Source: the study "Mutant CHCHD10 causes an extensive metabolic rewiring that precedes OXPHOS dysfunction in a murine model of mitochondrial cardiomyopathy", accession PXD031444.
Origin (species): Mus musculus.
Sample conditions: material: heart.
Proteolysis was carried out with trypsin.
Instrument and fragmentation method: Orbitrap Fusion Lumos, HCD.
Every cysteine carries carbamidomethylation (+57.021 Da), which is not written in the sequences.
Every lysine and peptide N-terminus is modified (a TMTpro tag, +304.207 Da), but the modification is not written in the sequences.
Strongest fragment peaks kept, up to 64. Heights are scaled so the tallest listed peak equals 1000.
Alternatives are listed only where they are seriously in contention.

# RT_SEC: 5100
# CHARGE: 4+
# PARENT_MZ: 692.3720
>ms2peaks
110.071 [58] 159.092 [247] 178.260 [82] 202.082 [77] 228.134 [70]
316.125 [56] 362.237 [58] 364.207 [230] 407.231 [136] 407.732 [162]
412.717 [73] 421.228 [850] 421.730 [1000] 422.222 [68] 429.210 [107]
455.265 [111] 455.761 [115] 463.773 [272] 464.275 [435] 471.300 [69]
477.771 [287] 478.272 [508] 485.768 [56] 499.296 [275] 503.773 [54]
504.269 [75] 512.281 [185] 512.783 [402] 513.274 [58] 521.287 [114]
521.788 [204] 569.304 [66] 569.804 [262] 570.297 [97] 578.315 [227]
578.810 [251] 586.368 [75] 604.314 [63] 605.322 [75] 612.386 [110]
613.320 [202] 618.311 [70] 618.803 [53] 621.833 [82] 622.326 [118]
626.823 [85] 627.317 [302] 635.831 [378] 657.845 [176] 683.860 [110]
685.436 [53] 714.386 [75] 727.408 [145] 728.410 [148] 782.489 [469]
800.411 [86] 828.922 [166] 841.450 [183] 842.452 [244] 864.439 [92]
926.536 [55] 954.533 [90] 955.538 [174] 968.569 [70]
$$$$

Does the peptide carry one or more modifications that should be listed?
None.

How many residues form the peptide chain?
It contains 23 residues.

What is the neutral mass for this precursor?
The calculation (m/z − 1.00728) × 4 returns 2765.459 Da.

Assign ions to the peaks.
586.368 y5+, 685.436 y6+ +V, 782.489 y7+ +P, 968.569 y8+ +W, 485.768 b6++, 622.326 b8++ +IC, 657.845 b9++ +A, 714.386 b10++ +L, 800.411 b12++ +GD, 828.922 b13++ +G, 864.439 b14++ +A, 613.320 b8-H2O++, 110.071 immonium H, 159.092 immonium W

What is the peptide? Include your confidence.
QIEGHTICALGDGAAWPVQGLIR (confidence 0.99)

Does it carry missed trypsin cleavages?
Missed sites: 0.